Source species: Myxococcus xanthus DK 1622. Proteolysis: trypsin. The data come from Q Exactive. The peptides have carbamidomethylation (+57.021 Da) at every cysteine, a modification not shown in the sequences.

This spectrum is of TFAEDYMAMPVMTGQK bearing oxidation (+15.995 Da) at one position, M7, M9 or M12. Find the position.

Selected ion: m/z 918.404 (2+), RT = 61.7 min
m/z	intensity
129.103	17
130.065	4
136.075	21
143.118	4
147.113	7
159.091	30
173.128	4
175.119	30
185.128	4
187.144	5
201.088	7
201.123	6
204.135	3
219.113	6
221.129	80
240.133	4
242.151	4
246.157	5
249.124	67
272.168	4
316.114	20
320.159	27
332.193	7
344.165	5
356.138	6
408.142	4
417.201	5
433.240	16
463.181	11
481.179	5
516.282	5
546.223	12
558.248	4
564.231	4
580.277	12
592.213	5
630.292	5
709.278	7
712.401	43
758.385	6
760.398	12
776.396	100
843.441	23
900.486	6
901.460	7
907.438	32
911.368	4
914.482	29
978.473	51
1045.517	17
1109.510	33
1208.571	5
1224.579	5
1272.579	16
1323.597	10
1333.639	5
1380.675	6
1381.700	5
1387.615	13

It sits on M12: TFAEDYMAMPVM[+15.9949]TGQK. Evidence: y(5) at 580.277 and y(7) at 776.396. Fits M12. Does not fit M9. M12, not M7, is consistent with y(7) at 776.396, y(8) at 907.438 and y(9) at 978.473.

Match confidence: very strong
What each peak is:
mz,ion
147.11,y(1)
332.19,y(3)
433.24,y(4)
580.28,y(5)
776.40,y(7)
907.44,y(8)
978.47,y(9)
1109.51,y(10)
1272.58,y(11)
1387.62,y(12)
249.12,b(2)
320.16,b(3)
564.23,b(5)
129.10,y(1)-H2O
516.28,y(5)-CH4SO
712.40,y(7)-CH4SO
758.39,y(7)-H2O
843.44,y(8)-CH4SO
914.48,y(9)-CH4SO
1045.52,y(10)-CH4SO
546.22,b(5)-H2O
709.28,b(6)-H2O
911.37,b(8)-H2O
221.13,a(2)
201.09,int. AE
219.11,int. FA
316.11,int. AED
344.17,int. PVM[+15.9949]
408.14,int. EDY
463.18,int. FAED
481.18,int. DYMA
630.29,int. PVM[+15.9949]TGQ
136.08,Imm-Y